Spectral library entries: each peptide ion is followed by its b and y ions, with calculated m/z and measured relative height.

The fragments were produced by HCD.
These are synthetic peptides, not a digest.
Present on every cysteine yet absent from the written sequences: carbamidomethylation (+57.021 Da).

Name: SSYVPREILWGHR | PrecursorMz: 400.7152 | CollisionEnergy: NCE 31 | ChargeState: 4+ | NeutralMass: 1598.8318
156.593 : 2 [y2^2]
175.071 : 7 [b2]
175.119 : 20 [y1]
185.103 : 1 [y3^2]
278.143 : 2 [y4^2]
312.178 : 4 [y2]
334.685 : 1 [y5^2]
338.135 : 1 [b3]
369.199 : 24 [y3]
388.553 : 3 [y9^3]
410.203 : 1 [b7^2]
421.575 : 1 [y10^3]
475.930 : 1 [y11^3]
523.287 : 1 [b9^2]
533.799 : 2 [y8^2]
555.279 : 23 [y4]
582.325 : 100 [y9^2]
631.859 : 24 [y10^2]
668.363 : 4 [y5]
713.391 : 3 [y11^2]
781.447 : 1 [y6]
819.400 : 2 [b7]
910.489 : 3 [y7]
932.484 : 1 [b8]

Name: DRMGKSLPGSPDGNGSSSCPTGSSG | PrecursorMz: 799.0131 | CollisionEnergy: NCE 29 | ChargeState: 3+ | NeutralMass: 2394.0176
163.071 : 66 [y2]
250.103 : 14 [y3]
272.135 : 9 [b2]
307.125 : 6 [y4]
394.708 : 9 [b7^2]
505.225 : 100 [y6]
515.261 : 17 [b10^2]
588.292 : 10 [b5]
621.301 : 17 [b12^2]
665.256 : 12 [y7]
675.324 : 8 [b6]
706.833 : 17 [b14^2]
735.344 : 15 [b15^2]
778.860 : 38 [b16^2]
788.408 : 54 [b7]
822.376 : 28 [b17^2]
865.892 : 32 [b18^2]
945.907 : 96 [b19^2]
1029.515 : 22 [b10]
1044.957 : 16 [b21^2]
1073.468 : 17 [b22^2]

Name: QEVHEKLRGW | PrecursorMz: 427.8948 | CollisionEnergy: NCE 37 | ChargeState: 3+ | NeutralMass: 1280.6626
205.097 : 18 [y1]
258.108 : 2 [b2]
262.119 : 8 [y2]
330.203 : 4 [y5^2]
394.724 : 4 [y6^2]
418.220 : 32 [y3]
463.254 : 89 [y7^2]
512.788 : 9 [y8^2]
531.304 : 88 [y4]
539.294 : 4 [b9^2]
577.309 : 5 [y9^2]
659.399 : 84 [y5]
788.441 : 100 [y6]
925.500 : 10 [y7]

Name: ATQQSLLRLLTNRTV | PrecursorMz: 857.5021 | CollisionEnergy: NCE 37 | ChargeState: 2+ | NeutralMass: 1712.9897
118.086 : 8 [y1]
173.092 : 41 [b2]
219.134 : 34 [y2]
301.151 : 60 [b3]
375.235 : 28 [y3]
429.209 : 25 [b4]
489.278 : 27 [y4]
516.241 : 28 [b5]
543.343 : 20 [y9^2]
590.326 : 79 [y5]
599.885 : 15 [y10^2]
629.325 : 17 [b6]
643.401 : 18 [y11^2]
703.410 : 65 [y6]
748.439 : 100 [b13^2]
798.963 : 73 [b14^2]
816.494 : 96 [y7]
898.510 : 54 [b8]
1011.595 : 34 [b9]
1124.679 : 58 [b10]
1225.726 : 28 [b11]
1339.769 : 16 [b12]

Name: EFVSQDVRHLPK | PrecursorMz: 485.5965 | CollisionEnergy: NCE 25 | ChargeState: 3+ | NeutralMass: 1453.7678
147.113 : 1 [y1]
244.166 : 7 [y2]
277.118 : 3 [b2]
357.250 : 1 [y3]
375.243 : 7 [y6^2]
376.187 : 1 [b3]
432.756 : 5 [y7^2]
496.785 : 10 [y8^2]
540.301 : 100 [y9^2]
589.836 : 41 [y10^2]
654.838 : 1 [b11^2]
663.370 : 2 [y11^2]

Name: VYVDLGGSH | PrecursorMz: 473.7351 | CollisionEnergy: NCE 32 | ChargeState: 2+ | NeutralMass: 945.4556
156.077 : 58 [y1]
235.622 : 1 [y5^2]
243.109 : 22 [y2]
263.139 : 65 [b2]
300.130 : 15 [y3]
357.152 : 48 [y4]
362.207 : 2 [b3]
470.236 : 57 [y5]
477.234 : 2 [b4]
585.263 : 74 [y6]
684.331 : 100 [y7]
847.394 : 26 [y8]

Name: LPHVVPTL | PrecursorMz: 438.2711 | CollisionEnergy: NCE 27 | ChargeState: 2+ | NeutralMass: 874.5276
132.102 : 63 [y1]
211.144 : 7 [b2]
233.150 : 20 [y2]
273.674 : 3 [b5^2]
322.200 : 17 [b6^2]
330.202 : 40 [y3]
348.203 : 13 [b3]
372.724 : 27 [b7^2]
429.271 : 21 [y4]
447.271 : 35 [b4]
528.339 : 2 [y5]
546.340 : 100 [b5]
643.393 : 8 [b6]
665.398 : 1 [y6]
744.440 : 30 [b7]
762.451 : 2 [y7]

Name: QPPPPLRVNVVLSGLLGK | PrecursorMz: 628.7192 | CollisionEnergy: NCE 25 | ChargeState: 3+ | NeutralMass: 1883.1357
147.113 : 1 [y1]
204.134 : 3 [y2]
226.119 : 19 [b2]
317.218 : 1 [y3]
323.171 : 9 [b3]
393.758 : 1 [y8^2]
420.224 : 1 [b4]
443.269 : 1 [b8^2]
487.324 : 1 [y5]
500.290 : 2 [b9^2]
549.825 : 4 [b10^2]
574.356 : 3 [y6]
599.359 : 2 [b11^2]
627.898 : 1 [y12^2]
655.901 : 1 [b12^2]
687.440 : 5 [y7]
732.967 : 5 [y14^2]
781.493 : 43 [y15^2]
786.508 : 3 [y8]
830.019 : 100 [y16^2]
878.546 : 5 [y17^2]
1098.642 : 1 [b10]

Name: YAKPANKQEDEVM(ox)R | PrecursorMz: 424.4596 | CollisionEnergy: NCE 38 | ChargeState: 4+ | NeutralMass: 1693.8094
175.119 : 79 [y1]
211.115 : 7 [y3^2]
235.108 : 18 [b2]
322.154 : 100 [y2]
333.150 : 1 [y5^2]
363.203 : 4 [b3]
387.219 : 3 [b7^2]
421.223 : 48 [y3]
444.879 : 5 [y11^3]
451.248 : 4 [b8^2]
460.255 : 4 [b4]
515.769 : 4 [b9^2]
525.748 : 8 [y8^2]
531.293 : 3 [b5]
550.265 : 23 [y4]
573.283 : 2 [b10^2]
582.769 : 8 [y9^2]
618.288 : 9 [y10^2]
645.336 : 6 [b6]
665.292 : 11 [y5]
666.814 : 16 [y11^2]
773.430 : 2 [b7]
794.335 : 15 [y6]
922.393 : 15 [y7]
1050.488 : 3 [y8]
1164.531 : 2 [y9]
1235.568 : 1 [y10]

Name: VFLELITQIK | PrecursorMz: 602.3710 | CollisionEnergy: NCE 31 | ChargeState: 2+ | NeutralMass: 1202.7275
147.113 : 7 [y1]
247.144 : 94 [b2]
260.197 : 8 [y2]
358.239 : 1 [y6^2]
360.228 : 17 [b3]
388.255 : 9 [y3]
479.303 : 2 [y8^2]
489.303 : 43 [y4]
552.837 : 1 [y9^2]
602.387 : 50 [y5]
715.471 : 65 [y6]
844.514 : 77 [y7]
944.545 : 1 [b8]
957.598 : 100 [y8]
1104.666 : 14 [y9]

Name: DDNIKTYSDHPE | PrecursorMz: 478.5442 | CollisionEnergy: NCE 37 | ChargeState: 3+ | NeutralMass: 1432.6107
148.060 : 29 [y1]
231.061 : 27 [b2]
245.113 : 100 [y2]
345.104 : 14 [b3]
382.172 : 11 [y3]
488.722 : 6 [y8^2]
497.199 : 11 [y4]
584.231 : 32 [y5]
687.331 : 10 [b6]
747.294 : 16 [y6]
848.342 : 30 [y7]
976.437 : 12 [y8]

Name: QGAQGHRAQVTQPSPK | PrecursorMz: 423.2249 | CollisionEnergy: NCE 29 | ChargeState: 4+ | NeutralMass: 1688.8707
147.113 : 30 [y1]
214.629 : 31 [y4^2]
244.166 : 97 [y2]
257.124 : 10 [b3]
331.198 : 41 [y3]
403.704 : 16 [b8^2]
428.250 : 100 [y4]
467.734 : 8 [b9^2]
517.268 : 10 [b10^2]
521.278 : 15 [y15^3]
556.309 : 19 [y5]
556.315 : 19 [y10^2]
567.792 : 33 [b11^2]
624.844 : 9 [y11^2]
653.355 : 24 [y12^2]
657.357 : 16 [y6]
717.384 : 10 [y13^2]

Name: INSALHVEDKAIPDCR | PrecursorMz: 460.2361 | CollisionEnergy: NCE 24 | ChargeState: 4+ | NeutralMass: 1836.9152
175.119 : 2 [y1]
228.134 : 14 [b2]
274.118 : 21 [y4^2]
315.166 : 1 [b3]
318.677 : 2 [b6^2]
330.660 : 2 [y5^2]
335.150 : 19 [y2]
430.226 : 3 [y7^2]
431.238 : 5 [b12^3]
447.219 : 3 [y11^3]
450.177 : 2 [y3]
484.914 : 3 [y12^3]
487.740 : 4 [y8^2]
508.593 : 4 [y13^3]
537.603 : 66 [y14^3]
547.229 : 70 [y4]
552.261 : 4 [y9^2]
575.618 : 100 [y15^3]
589.812 : 21 [b11^2]
601.795 : 6 [y10^2]
646.354 : 3 [b12^2]
660.313 : 4 [y5]
670.325 : 11 [y11^2]
726.867 : 4 [y12^2]
731.350 : 5 [y6]
762.385 : 5 [y13^2]